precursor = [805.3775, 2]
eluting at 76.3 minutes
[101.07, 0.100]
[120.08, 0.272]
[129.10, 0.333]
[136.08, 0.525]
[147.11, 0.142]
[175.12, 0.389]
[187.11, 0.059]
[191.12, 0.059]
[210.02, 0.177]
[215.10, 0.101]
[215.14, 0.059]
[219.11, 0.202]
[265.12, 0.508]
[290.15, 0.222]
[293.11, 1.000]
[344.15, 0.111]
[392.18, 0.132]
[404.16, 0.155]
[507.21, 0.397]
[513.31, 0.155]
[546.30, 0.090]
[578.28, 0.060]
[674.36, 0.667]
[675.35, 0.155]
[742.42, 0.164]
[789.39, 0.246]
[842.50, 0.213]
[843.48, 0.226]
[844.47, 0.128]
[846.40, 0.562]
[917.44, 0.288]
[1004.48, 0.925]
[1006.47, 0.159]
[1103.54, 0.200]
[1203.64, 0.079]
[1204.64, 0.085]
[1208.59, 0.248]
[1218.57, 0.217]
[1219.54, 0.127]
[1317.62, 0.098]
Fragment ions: 175.12 [y1], 546.30 [y5], 674.36 [y7], 789.39 [y8], 846.40 [y9], 917.44 [y10], 1004.48 [y11], 1103.54 [y12], 1218.57 [y13], 1317.62 [y14], 293.11 [b2], 392.18 [b3], 507.21 [b4], 265.12 [a2], 187.11 [int(VS)], 215.10 [int(VD)], 344.15 [int(EVD)], 101.07 [immonium Q], 136.08 [immonium Y]
Ranking:
  YEVDVSAGN[+0.9840]GAGSVQR	99%
Modified residues: deamidation on N9 | Elemental formula: C66H104N20O27 | Theoretical neutral mass: 1608.7380 Da | Matched intensity: 66% | Bonds covered: 10 of 15 | Protein match: Erythropoietin receptor (EPOR, P19235) | Residues: 180-195 | Taxon: Homo sapiens | Measured neutral mass: 1608.740 Da

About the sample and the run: The sample material stems from Homo sapiens. Sample conditions: strain: primary erythroid progenitor (CFU-E) cells; material: whole cell lysate; clinical group: healthy donor; treatment: unstimulated, growth factor deprived; method: label-free LC-MS/MS, Q Exactive. Protease: trypsin. The fragments were produced by HCD.